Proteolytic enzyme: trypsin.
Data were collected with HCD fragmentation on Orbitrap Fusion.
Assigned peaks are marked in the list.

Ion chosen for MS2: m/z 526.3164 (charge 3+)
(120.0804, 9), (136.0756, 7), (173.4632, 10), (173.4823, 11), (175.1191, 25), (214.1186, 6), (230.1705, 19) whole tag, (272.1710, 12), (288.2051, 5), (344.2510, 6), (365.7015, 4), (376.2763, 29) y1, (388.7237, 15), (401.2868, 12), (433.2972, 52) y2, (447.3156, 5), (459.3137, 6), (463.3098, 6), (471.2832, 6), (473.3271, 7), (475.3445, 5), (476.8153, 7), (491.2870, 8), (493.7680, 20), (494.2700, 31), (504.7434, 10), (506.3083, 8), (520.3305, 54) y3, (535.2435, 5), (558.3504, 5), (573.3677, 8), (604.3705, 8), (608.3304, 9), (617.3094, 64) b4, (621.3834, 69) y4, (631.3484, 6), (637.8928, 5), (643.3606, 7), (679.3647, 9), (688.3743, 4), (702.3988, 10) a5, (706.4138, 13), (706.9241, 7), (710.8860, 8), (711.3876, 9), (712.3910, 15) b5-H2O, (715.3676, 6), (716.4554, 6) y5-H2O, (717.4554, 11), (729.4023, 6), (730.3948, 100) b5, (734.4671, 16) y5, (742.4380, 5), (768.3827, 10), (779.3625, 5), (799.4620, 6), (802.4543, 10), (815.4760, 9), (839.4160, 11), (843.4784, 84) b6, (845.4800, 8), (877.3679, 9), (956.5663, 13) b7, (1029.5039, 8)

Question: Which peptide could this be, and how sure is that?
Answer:
1. [TMT6plex]-SQGDLLLTSGK[TMT6plex] (99%)

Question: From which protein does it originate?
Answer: Ribosome biogenesis protein WDR12 homolog (CHLREDRAFT_128420, A8IR43), residues 164 to 174 (shared; other genes: 1).

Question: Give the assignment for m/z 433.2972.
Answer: m/z 433.2972 = y2; the last 2 residues (GK), charge 1+.

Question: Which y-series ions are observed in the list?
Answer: y1, y2, y3, y4 and y5.

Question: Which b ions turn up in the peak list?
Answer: b4, b5, b6 and b7.